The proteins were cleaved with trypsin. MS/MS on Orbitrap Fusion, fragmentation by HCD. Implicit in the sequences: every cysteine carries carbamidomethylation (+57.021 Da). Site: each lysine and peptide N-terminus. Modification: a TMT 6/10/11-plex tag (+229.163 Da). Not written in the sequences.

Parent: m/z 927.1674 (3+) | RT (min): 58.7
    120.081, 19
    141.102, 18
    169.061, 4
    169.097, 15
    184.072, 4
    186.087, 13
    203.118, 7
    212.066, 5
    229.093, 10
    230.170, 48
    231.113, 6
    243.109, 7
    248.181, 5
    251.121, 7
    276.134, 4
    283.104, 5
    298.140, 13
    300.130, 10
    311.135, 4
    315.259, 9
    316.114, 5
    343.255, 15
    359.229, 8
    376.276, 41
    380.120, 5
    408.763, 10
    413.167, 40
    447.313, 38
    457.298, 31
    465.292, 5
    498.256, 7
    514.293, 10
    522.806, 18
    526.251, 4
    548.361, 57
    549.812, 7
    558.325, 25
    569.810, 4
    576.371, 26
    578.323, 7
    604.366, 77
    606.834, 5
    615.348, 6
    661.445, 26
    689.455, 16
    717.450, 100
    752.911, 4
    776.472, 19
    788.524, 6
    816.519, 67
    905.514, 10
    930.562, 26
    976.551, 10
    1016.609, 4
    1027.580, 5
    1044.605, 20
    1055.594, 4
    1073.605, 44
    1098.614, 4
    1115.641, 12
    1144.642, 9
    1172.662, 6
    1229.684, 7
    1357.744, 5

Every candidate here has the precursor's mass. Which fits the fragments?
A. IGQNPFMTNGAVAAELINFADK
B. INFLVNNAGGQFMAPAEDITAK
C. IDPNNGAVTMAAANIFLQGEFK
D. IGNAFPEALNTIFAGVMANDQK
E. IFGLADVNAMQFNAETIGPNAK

B: INFLVNNAGGQFMAPAEDITAK. In terms of matched b and y ions, the counts are 2 for A, 20 for B, 2 for C, 3 for D and 4 for E.

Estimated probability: 99%
Peak annotations: 120.081 -> imm. F, 141.102 -> int(AP-CO), 169.097 -> int(AP), 186.087 -> int(NA), 229.093 -> int(NN), 230.170 -> whole tag, 243.109 -> int(NAG), 276.134 -> int(QF), 298.140 -> int(PAE), 300.130 -> int(NNA), 315.259 -> a_1, 316.114 -> int(AED), 343.255 -> b_1, 376.276 -> y_1, 413.167 -> int(PAED), 447.313 -> y_2, 457.298 -> b_2, 526.251 -> int(PAEDI), 548.361 -> y_3, 576.371 -> a_3, 604.366 -> b_3, 661.445 -> y_4, 689.455 -> a_4, 717.450 -> b_4, 776.472 -> y_5, 788.524 -> a_5, 816.519 -> b_5, 905.514 -> y_6, 930.562 -> b_6, 976.551 -> y_7, 1016.609 -> a_7, 1027.580 -> b_7-NH3, 1044.605 -> b_7, 1055.594 -> y_8-H2O, 1073.605 -> y_8, 1098.614 -> b_8-NH3, 1115.641 -> b_8, 1144.642 -> y_9, 1172.662 -> b_9, 1229.684 -> b_10, 1357.744 -> b_11